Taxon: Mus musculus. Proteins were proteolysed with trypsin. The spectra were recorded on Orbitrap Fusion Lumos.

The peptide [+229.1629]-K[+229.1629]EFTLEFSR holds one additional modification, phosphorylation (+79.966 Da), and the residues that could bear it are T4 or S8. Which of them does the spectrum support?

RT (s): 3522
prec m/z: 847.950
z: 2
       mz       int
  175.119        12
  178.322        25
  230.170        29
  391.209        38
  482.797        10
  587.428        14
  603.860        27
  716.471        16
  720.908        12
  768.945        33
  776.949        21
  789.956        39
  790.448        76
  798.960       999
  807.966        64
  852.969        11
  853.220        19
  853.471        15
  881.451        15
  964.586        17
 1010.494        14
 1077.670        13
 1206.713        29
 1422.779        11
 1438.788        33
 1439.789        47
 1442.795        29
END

The peptide is [+229.1629]-K[+229.1629]EFTLEFS[+79.9663]R; the site is S8. b6²⁺ at 603.860, b4 at 964.586 and b6 at 1206.713: consistent with S8, not with T4.

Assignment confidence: 0.99
Labelled peaks: prec-H3PO4²⁺ 798.960 | y3-H3PO4 391.209 | whole tag 230.170 | b6 1206.713 | b6²⁺ 603.860 | b4 964.586 | b2 716.471 | y7-H3PO4 881.451 | y8-H3PO4 1010.494 | b1 587.428 | b5 1077.670 | y1 175.119 | b4²⁺ 482.797